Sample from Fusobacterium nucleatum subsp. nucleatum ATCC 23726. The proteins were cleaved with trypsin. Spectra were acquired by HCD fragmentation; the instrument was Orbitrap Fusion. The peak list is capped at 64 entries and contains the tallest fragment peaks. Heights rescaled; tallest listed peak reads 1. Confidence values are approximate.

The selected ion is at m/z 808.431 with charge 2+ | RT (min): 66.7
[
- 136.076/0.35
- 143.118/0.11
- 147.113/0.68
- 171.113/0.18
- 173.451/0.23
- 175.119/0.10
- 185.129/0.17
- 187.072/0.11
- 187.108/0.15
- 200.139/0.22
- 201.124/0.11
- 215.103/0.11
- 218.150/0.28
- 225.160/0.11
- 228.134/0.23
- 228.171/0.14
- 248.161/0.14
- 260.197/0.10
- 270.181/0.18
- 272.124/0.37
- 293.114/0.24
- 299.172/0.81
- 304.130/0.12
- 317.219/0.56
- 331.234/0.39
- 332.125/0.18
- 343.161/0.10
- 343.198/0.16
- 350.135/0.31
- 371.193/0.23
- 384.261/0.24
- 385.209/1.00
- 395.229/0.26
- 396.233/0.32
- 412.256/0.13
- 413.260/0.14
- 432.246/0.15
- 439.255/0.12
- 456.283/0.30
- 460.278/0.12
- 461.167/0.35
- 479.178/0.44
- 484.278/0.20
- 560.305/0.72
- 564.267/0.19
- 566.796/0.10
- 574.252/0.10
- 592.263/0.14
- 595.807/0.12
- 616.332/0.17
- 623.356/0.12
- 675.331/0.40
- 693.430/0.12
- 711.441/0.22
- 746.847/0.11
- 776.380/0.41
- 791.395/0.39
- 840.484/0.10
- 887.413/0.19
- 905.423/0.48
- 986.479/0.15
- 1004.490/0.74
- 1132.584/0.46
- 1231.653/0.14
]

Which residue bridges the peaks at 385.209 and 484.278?
Delta = 99.069; match: valine (V) (residue mass 99.068).

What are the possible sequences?
LGVDVKVETN(deam)GADGIK
Confidence in the match: near certain

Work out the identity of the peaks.
* 147.11 = y(1)
* 260.20 = y(2)
* 317.22 = y(3)
* 432.25 = y(4)
* 560.31 = y(6)
* 675.33 = y(7)
* 776.38 = y(8)
* 905.42 = y(9)
* 1004.49 = y(10)
* 1132.58 = y(11)
* 566.80 = y(11) 2+
* 1231.65 = y(12)
* 616.33 = y(12) 2+
* 171.11 = b(2)
* 270.18 = b(3)
* 385.21 = b(4)
* 484.28 = b(5)
* 711.44 = b(7)
* 840.48 = b(8)
* 887.41 = y(9)-H2O
* 986.48 = y(10)-H2O
* 693.43 = b(7)-H2O
* 143.12 = a(2)
* 456.28 = a(5)
* 187.07 = int. AD
* 187.11 = int. VD-CO
* 215.10 = int. VD
* 228.17 = int. VK
* 272.12 = int. GVD
* 343.20 = int. DVK
* 371.19 = int. GVDV

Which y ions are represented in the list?
y1, y2, y3, y4, y6, y7, y8, y9, y10, y11 and y12.

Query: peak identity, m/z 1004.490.
The ion y(10) accounts for m/z 1004.490: the last 10 residues (VETNGADGIK), charge 1+.

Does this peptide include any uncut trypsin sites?
1 altogether: after K6.

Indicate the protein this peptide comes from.
Phosphoenolpyruvate-dependent sugar phosphotransferase system, EIIA 2 (fruA, D5RB98), residues 199 to 214.